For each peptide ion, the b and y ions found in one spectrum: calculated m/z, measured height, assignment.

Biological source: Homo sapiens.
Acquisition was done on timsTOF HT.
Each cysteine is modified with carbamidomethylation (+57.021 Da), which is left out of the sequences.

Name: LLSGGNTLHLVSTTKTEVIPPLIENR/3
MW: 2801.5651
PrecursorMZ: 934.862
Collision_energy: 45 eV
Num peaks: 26
419.743 79 y7(2+)
531.289 18 y4
590.340 38 y10(2+)
741.425 24 y6
756.425 31 b8
761.933 29 b15(2+)
812.457 35 b16(2+)
838.478 100 y7
849.475 19 y15(2+)
876.978 30 b17(2+)
899.009 16 y16(2+)
926.512 19 b18(2+)
951.562 18 y8
955.552 30 y17(2+)
983.054 23 b19(2+)
1006.568 14 b10
1024.081 23 y18(2+)
1050.631 26 y9
1080.623 24 y19(2+)
1105.636 21 b11
1131.147 29 y20(2+)
1179.673 15 y10
1192.668 40 b12
1280.721 13 y11
1288.706 20 y24(2+)
1293.716 12 b13

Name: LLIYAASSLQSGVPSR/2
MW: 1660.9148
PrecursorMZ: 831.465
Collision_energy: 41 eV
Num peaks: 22
227.175 32 b2
262.151 10 y2
340.259 28 b3
359.204 100 y3
458.272 5 y4
503.323 10 b4
515.294 11 y5
574.360 5 b5
602.326 29 y6
730.384 35 y7
819.461 6 b8
843.468 18 y8
932.545 8 b9
1060.604 4 b10
1088.569 4 y11
1147.636 3 b11
1159.607 58 y12
1204.657 5 b12
1303.726 6 b13
1322.670 34 y13
1435.754 7 y14
1548.838 6 y15

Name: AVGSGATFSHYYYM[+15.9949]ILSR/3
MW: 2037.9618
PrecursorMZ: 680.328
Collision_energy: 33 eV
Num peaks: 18
318.181 68 y5(2+)
488.319 69 y4
621.283 68 b12(2+)
631.305 62 y9(2+)
635.354 100 y5
674.821 87 y10(2+)
748.356 96 y11(2+)
798.418 59 y6
798.879 69 y12(2+)
834.398 74 y13(2+)
862.909 73 y14(2+)
906.425 61 y15(2+)
934.935 62 y16(2+)
961.481 47 y7
984.470 63 y17(2+)
1124.545 37 y8
1261.603 43 y9
1348.635 37 y10

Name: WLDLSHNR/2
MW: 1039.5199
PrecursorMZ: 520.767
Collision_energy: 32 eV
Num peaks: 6
289.162 19 y2
426.221 21 y3
513.253 31 y4
626.337 34 y5
741.364 100 y6
854.448 33 y7

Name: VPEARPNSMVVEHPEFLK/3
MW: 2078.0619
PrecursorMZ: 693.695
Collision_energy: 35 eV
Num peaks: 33
260.197 12 y2
326.171 39 b3
385.713 44 y6(2+)
407.265 27 y3
450.235 23 y7(2+)
491.742 53 b9(2+)
499.769 39 y8(2+)
536.308 27 y4
541.277 17 b10(2+)
549.303 23 y9(2+)
553.309 17 b5
590.811 27 b11(2+)
633.361 100 y5
655.332 24 b12(2+)
658.339 24 y11(2+)
723.862 27 b13(2+)
764.405 14 b7
770.420 13 y6
836.909 36 b15(2+)
851.437 13 b8
877.456 15 y15(2+)
899.462 46 y7
910.443 28 b16(2+)
941.978 22 y16(2+)
966.985 27 b17(2+)
982.477 15 b9
990.504 84 y17(2+)
998.531 30 y8
1081.546 28 b10
1097.599 15 y9
1180.614 13 b11
1309.657 24 b12
1526.767 19 y13

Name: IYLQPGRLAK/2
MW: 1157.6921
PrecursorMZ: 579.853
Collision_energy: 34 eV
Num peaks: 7
277.155 65 b2
390.239 100 b3
487.335 80 y4
641.409 91 y6
769.468 56 y7
882.552 47 y8
1045.615 56 y9

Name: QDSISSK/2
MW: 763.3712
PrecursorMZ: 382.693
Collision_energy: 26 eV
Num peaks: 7
234.145 55 y2
321.177 100 y3
331.125 28 b3
434.261 59 y4
521.293 40 y5
618.273 28 b6
636.320 45 y6

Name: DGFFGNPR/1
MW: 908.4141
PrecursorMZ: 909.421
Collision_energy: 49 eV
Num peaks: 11
272.172 6 y2
320.124 7 b3
386.215 18 y3
443.236 7 y4
467.193 5 b4
524.214 7 b5
590.305 4 y5
638.257 4 b6
735.310 6 b7
737.373 4 y6
794.394 100 y7

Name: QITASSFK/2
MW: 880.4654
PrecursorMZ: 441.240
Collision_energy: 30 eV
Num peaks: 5
294.181 46 y2
468.245 38 y4
539.282 49 y5
640.330 100 y6
753.414 55 y7

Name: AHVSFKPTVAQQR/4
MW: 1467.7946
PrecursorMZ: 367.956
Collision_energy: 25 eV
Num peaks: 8
209.103 56 b2
308.172 100 b3
395.204 87 b4
431.236 94 y3
502.273 44 y4
601.342 51 y5
670.367 66 b6
967.536 58 b9